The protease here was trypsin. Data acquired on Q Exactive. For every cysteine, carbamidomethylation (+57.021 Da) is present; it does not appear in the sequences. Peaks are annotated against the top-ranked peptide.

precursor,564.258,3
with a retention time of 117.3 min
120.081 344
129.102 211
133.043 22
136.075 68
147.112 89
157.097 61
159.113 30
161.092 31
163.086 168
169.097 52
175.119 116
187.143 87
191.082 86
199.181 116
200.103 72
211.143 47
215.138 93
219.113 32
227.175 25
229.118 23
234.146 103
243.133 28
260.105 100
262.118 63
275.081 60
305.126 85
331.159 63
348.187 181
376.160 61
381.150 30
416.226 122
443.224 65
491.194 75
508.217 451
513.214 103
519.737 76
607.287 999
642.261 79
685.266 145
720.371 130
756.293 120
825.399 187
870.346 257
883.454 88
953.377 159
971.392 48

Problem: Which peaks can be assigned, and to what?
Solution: y5 607.287, y4 508.217, F immonium 120.081, b8 870.346, y1-H2O 129.102, y3 348.187, a1 163.086, b9-H2O 953.377, b6 685.266, y6 720.371, b7 756.293, b4 513.214, y2 234.146, int. VC 260.105, int. TI 215.138, y1 147.112, int. TI-CO 187.143, b1 191.082, b2 305.126, y4-NH3 491.194, y3-NH3 331.159, b3 376.160, int. CN 275.081, b9 971.392, int. AHGD 381.150, C(cam) immonium 133.043

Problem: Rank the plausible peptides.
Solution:
- [+43.0058]-FNAHGDANTIVCNSK (85%)
- anything else (15%)

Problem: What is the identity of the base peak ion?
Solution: The identity of the m/z 607.287 peak is y5: the last 5 residues (VCNSK), charge 1+.